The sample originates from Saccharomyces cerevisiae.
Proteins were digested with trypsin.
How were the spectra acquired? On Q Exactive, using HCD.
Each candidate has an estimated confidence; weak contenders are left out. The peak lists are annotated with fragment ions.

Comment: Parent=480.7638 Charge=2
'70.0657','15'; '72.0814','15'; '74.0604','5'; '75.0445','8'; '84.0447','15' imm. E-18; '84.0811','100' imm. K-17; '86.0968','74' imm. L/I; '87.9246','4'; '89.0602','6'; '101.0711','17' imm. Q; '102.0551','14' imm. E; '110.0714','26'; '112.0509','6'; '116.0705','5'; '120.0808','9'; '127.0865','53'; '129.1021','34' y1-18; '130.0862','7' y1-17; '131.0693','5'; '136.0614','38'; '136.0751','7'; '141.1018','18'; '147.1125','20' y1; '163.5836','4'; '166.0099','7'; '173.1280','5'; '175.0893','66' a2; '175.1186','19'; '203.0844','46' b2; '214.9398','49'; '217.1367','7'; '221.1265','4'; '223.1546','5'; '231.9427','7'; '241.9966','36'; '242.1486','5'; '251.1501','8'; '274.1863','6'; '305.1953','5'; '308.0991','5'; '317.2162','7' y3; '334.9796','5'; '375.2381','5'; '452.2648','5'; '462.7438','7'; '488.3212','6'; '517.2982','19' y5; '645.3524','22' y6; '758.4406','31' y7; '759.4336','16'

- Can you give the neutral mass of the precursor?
  The expression (m/z − 1.00728) × 2 evaluates to 959.513 Da.

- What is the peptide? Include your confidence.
  AMLQAEGIK (very high)

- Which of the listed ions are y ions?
  y1, y3, y5, y6 and y7.

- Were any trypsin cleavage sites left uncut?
  Missed cleavages: none.

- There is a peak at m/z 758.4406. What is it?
  m/z 758.4406 is assigned as y7, that is, the last 7 residues (LQAEGIK), charge 1+.